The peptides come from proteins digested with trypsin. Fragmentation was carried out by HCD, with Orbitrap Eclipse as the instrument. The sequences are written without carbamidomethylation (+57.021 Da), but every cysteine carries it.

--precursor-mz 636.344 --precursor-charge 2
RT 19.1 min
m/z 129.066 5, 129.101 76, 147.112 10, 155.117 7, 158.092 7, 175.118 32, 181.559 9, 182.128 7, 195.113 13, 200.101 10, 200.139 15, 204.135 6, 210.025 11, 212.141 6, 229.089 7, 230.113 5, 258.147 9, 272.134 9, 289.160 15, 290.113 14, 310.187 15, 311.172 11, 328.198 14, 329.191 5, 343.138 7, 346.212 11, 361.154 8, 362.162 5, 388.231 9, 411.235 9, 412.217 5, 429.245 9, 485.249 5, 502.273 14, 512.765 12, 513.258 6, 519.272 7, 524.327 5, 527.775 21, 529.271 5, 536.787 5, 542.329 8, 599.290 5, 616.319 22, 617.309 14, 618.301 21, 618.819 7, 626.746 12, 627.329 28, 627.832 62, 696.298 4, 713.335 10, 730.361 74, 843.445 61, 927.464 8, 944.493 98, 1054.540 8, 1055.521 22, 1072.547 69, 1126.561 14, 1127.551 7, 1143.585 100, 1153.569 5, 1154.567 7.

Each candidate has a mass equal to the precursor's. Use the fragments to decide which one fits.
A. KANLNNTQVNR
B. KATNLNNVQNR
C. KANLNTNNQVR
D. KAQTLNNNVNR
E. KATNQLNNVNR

Choice D, KAQTLNNNVNR. The b and y ions that match come to 7 for A, 6 for B, 5 for C, 15 for D and 9 for E.

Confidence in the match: firm
Assignments: 175.118 is y1, 289.160 is y2, 388.231 is y3, 502.273 is y4, 616.319 is y5, 730.361 is y6, 843.445 is y7, 944.493 is y8, 1072.547 is y9, 536.787 is y9 2+, 1143.585 is y10, 200.139 is b2, 328.198 is b3, 429.245 is b4, 542.329 is b5, 158.092 is y1-NH3, 272.134 is y2-NH3, 485.249 is y4-NH3, 599.290 is y5-NH3, 713.335 is y6-NH3, 927.464 is y8-NH3, 1054.540 is y9-H2O, 1055.521 is y9-NH3, 527.775 is y9-H2O 2+, 1126.561 is y10-NH3, 182.128 is b2-H2O, 310.187 is b3-H2O, 311.172 is b3-NH3, 411.235 is b4-H2O, 412.217 is b4-NH3, 524.327 is b5-H2O, 627.832 is parent-NH3 2+, 200.101 is AQ internal, 230.113 is QT internal, 343.138 is NNN internal